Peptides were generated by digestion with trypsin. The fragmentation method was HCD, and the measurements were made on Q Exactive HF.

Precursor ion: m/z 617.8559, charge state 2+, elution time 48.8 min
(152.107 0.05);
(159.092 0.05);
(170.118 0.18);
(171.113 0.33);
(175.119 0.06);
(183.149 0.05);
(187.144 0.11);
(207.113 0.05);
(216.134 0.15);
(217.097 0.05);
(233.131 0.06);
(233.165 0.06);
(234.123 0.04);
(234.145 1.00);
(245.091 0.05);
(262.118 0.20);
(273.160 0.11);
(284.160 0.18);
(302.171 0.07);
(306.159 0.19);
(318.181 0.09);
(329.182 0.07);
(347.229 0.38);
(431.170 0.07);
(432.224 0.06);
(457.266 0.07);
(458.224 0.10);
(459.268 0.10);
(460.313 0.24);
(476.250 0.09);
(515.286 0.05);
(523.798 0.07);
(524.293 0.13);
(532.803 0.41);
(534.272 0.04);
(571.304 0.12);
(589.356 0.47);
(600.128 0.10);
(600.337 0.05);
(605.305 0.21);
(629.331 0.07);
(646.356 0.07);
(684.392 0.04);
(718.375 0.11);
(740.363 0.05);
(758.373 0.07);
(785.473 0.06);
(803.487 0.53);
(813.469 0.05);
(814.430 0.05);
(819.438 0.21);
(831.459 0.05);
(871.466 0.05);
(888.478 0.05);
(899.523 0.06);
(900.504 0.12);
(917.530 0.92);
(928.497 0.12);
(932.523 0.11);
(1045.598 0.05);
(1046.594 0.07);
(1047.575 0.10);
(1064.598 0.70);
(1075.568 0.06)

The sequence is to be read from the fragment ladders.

Precursor m/z = 617.8559, charge = 2+, neutral mass = 1233.697 Da.

Here is the y series, read from the C-terminus and starting from water plus a proton (19.018):
y2 234.145: +215.127 = a gap that could be K + S
y3 347.229: +113.084 = L/I
y4 460.313: +113.084 = L/I
y5 589.356: +129.043 = E
y 803.487: +214.131 = a gap that could be L/I + T
y 917.530: +114.043 = N
y 1064.598: +147.068 = F
MH+ minus the last y ion: 170.11 = a gap that could be A + V, or G + L/I

Beginning at a proton (1.007), read the b ions from the N-terminus:
b2 171.113: +170.106 = a gap that could be A + V, or G + L/I
b3 318.181: +147.068 = F
b4 432.224: +114.043 = N
b 646.356: +214.132 = a gap that could be L/I + T
b 888.478: +242.122 = a gap that could be E + L/I, or K + N
Interval from the last b ion to the full peptide (MH+ less H2O): 328.22 = a gap that this step does not resolve

These steps get as far as <gap 170.106>FN<gap 214.132>ELL<gap 215.127>, leaving the gaps open. I and L are not distinguished.

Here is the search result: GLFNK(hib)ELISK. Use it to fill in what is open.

GL weighs 170.106, for the gap of 170.106.
K(hib) weighs 214.132, for the gap of 214.132.
SK weighs 215.127, for the gap of 215.127.
Whole peptide: calculated 1233.697 Da, measured 1233.697.

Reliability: 0.90
Labelled peaks:
171.113 b2
216.134 y2-H2O
234.123 internal FN-CO
234.145 y2
262.118 internal FN
318.181 b3
329.182 internal NK(hib)
347.229 y3
432.224 b4
457.266 internal K(hib)EL
458.224 internal NK(hib)E
459.268 y7++
460.313 y4
476.250 internal FNK(hib)
523.798 y8-H2O++
524.293 y8-NH3++
532.803 y8++
571.304 internal NK(hib)EL
589.356 y5
629.331 b5-NH3
646.356 b5
758.373 b6-NH3
785.473 y6-H2O
803.487 y6
888.478 b7
899.523 y7-H2O
900.504 y7-NH3
917.530 y7
1046.594 y8-H2O
1047.575 y8-NH3
1064.598 y8